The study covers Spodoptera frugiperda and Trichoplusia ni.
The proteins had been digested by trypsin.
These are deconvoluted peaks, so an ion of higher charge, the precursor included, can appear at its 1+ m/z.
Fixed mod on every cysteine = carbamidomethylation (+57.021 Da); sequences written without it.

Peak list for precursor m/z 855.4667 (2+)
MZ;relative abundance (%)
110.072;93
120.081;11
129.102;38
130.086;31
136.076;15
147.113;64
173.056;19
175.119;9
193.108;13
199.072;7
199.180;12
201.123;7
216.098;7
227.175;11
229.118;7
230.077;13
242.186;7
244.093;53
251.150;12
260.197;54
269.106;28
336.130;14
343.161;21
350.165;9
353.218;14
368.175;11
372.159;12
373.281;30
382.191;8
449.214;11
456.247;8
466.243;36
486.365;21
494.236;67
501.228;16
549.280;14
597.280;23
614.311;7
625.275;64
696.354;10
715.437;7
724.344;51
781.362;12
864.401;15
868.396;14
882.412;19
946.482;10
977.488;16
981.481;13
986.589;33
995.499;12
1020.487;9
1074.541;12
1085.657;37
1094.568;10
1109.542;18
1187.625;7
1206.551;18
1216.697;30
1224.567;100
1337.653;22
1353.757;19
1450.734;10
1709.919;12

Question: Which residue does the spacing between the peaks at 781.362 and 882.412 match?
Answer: Observed difference: 101.050. Matching residue: threonine (T). Residue mass: 101.048.

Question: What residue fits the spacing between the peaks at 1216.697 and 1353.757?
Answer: Difference 137.060, in line with histidine (H) (residue mass 137.059).

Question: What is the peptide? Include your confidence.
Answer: DGALHMVGTLNDILIK
Probability correct: 99%
Runners-up: none close

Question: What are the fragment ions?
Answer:
- imm H, 110.072
- y1-H2O, 129.102
- y1-NH3, 130.086
- y1, 147.113
- b2, 173.056
- IL-CO internal, 199.180
- DI-CO internal, 201.123
- a3, 216.098
- IL internal, 227.175
- DI internal, 229.118
- ND internal, 230.077
- y2-H2O, 242.186
- b3, 244.093
- LH internal, 251.150
- y2, 260.197
- HM internal, 269.106
- LND internal, 343.161
- HMV internal, 368.175
- y3, 373.281
- LHM internal, 382.191
- LNDI internal, 456.247
- a5, 466.243
- y4, 486.365
- b5, 494.236
- a6, 597.280
- b6, 625.275
- a7, 696.354
- y6, 715.437
- b7, 724.344
- b8, 781.362
- b9-H2O, 864.401
- b9, 882.412
- b10-H2O, 977.488
- y9, 986.589
- b10, 995.499
- y10, 1085.657
- b11, 1109.542
- b12-H2O, 1206.551
- y11, 1216.697
- b12, 1224.567
- b13, 1337.653
- y12, 1353.757
- b14, 1450.734
- prec, 1709.919

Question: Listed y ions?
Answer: y1, y2, y3, y4, y6, y9, y10, y11 and y12.